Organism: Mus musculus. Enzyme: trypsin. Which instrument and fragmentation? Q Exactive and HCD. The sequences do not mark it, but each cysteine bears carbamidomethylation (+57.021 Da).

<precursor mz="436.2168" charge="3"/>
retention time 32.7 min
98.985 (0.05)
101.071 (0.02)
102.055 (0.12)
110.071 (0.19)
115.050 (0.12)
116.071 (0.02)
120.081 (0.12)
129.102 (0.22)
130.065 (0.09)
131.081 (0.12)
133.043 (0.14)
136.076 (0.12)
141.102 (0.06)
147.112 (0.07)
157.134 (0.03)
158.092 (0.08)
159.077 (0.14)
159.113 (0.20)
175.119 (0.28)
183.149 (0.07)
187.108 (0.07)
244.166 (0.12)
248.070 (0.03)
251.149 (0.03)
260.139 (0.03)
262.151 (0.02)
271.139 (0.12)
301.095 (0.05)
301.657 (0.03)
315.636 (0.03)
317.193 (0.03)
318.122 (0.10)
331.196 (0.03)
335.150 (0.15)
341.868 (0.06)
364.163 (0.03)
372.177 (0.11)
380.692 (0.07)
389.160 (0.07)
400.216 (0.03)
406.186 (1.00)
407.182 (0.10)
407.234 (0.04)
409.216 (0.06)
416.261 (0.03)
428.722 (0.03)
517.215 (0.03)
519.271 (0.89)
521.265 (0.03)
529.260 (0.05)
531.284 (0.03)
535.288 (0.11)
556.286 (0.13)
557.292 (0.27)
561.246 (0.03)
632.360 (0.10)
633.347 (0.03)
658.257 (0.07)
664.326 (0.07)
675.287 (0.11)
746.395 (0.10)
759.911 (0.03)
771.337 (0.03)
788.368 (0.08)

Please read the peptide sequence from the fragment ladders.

The precursor, m/z 436.2168 with charge state 3+, has neutral mass 1305.629 Da.

Here is the y series, read from the C-terminus and starting from water plus a proton (19.018):
y1 175.119: +156.101 = R
y2 335.150: +160.031 = C(+57.02)
y3 406.186: +71.036 = A
y4 519.271: +113.085 = L/I
y5 632.360: +113.089 = L/I
y6 746.395: +114.035 = N
Between the last y ion and the whole peptide (MH+): 560.24 = a gap that this step does not resolve

For the b series, read from the N-terminus and start from a proton (1.007):
b2 159.077: +158.070 = a gap that fits A + S, or G + T (order open)
b 561.246: +402.169 = a gap that this step does not resolve
b 675.287: +114.041 = N
b 788.368: +113.081 = L/I

These singly charged ions give only part of the sequence: [gap 158.070][gap 402.169]NLLACR. Any L could be I.

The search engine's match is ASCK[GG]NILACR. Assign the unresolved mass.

158.070 = AS (calculated 158.069)
402.169 = C[Carbamidomethyl]K[GG] (calculated 402.169)
Calculated mass 1305.628 Da; observed 1305.629 Da.

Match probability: 0.99
Peak labels: 131.081 -> a2, 133.043 -> C(cam) immonium, 158.092 -> y1-NH3, 159.077 -> b2, 175.119 -> y1, 248.070 -> SC internal, 260.139 -> y4++, 301.095 -> b3-H2O, 318.122 -> y2-NH3, 335.150 -> y2, 389.160 -> y3-NH3, 406.186 -> y3, 517.215 -> CK[GG]N internal, 519.271 -> y4, 561.246 -> b4, 632.360 -> y5, 658.257 -> b5-NH3, 675.287 -> b5, 746.395 -> y6, 771.337 -> b6-NH3, 788.368 -> b6